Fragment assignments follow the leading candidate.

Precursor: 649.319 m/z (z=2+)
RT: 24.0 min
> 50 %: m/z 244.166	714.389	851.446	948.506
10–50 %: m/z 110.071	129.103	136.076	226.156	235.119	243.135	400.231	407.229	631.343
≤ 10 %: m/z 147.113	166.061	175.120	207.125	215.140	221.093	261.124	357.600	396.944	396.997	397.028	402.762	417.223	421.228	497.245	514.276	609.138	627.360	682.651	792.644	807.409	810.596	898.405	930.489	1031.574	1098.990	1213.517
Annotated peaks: [(175.120, "y1"), (400.231, "y3"), (514.276, "y4"), (627.360, "y5"), (714.389, "y6"), (851.446, "y7"), (948.506, "y8"), (221.093, "b2"), (898.405, "b8"), (497.245, "y4-NH3"), (417.223, "y7-H2O^2+"), (930.489, "y8-H2O"), (207.125, "internal PH-CO"), (235.119, "internal PH"), (110.071, "H immonium"), (136.076, "Y immonium")]
ID: YGEPHSLNPQR
Probability: 99%
Competing matches: -
Modifications: none | Formula: C56H84N18O18 | Share of listed intensity explained: 57% | Neutral mass: 1296.623 Da

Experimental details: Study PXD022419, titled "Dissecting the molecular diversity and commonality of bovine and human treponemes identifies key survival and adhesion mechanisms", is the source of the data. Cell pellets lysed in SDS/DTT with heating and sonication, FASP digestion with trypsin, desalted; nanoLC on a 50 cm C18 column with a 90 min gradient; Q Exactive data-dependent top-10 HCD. Sample conditions: organism: Treponema phagedenis; material: cell pellet. Digestion of the proteins employed trypsin. What were the spectra measured on? Q Exactive.